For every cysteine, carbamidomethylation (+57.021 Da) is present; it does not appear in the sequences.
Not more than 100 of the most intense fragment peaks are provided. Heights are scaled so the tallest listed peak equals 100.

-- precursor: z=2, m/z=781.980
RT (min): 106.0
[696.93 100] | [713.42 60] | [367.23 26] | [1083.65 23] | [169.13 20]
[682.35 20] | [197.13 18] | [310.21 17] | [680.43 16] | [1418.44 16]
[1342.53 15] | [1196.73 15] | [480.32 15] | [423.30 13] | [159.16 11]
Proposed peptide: GIPVLLEKPPALTSK - strong
Mods: none | Calculated monoisotopic mass: 1561.9443 Da | Intensity explained: 84% | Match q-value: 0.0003 | Source protein: Gfo/Idh/MocA-like oxidoreductase N-terminal domain-containing protein (aq_440, O66751) | Protein's organism: Aquifex aeolicus | Measured neutral mass: 1561.945 Da | Stretches of unproven order: G1-I2, P3-V4, L6-K8, P9-K15
Peak identities: {"713.42": "y7", "1083.65": "y10 +LEK", "1196.73": "y11 +L", "696.93": "y13²⁺ +PV", "367.23": "b4", "480.32": "b5 +L", "169.13": "internal PV-CO", "197.13": "internal PV", "310.21": "internal IPV", "423.30": "internal IPVL", "680.43": "internal PVLLEK"}

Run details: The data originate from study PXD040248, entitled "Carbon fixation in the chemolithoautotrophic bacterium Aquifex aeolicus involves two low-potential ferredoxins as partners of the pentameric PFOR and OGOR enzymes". The biological material was derived from Aquifex aeolicus. Conditions of this sample: strain: VF5; material: cells; medium: SME mineral medium with H2/CO2 and thiosulfate; time: late exponential phase; extract: soluble fraction. Cleaved with trypsin. Instrument = Q Exactive; fragmentation = HCD.